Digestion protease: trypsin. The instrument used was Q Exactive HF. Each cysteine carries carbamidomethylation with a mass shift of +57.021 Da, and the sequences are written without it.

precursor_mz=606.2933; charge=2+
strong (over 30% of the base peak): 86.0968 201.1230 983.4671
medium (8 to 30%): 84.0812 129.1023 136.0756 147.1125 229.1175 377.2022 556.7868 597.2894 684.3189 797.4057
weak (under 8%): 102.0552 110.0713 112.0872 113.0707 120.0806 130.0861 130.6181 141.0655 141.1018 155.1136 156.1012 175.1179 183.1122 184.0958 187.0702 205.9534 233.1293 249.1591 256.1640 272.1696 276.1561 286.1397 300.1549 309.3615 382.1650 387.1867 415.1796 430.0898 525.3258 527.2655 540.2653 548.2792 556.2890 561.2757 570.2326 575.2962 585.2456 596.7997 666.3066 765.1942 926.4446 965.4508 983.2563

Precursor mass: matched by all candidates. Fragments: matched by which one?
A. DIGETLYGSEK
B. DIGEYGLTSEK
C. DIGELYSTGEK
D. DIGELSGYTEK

Candidate D.

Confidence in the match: confident
Explained peaks:
| m/z | ion |
|---|---|
| 84.0812 | K-NH3 immonium |
| 86.0968 | L/I immonium |
| 102.0552 | E immonium |
| 129.1023 | y1-H2O |
| 130.0861 | y1-NH3 |
| 136.0756 | Y immonium |
| 147.1125 | y1 |
| 187.0702 | GE internal |
| 201.1230 | a2 |
| 229.1175 | b2 |
| 276.1561 | y2 |
| 286.1397 | b3 |
| 300.1549 | IGE internal |
| 377.2022 | y3 |
| 387.1867 | a4 |
| 415.1796 | b4 |
| 540.2653 | y4 |
| 597.2894 | y5 |
| 666.3066 | y6-H2O |
| 684.3189 | y6 |
| 797.4057 | y7 |
| 926.4446 | y8 |
| 965.4508 | y9-H2O |
| 983.4671 | y9 |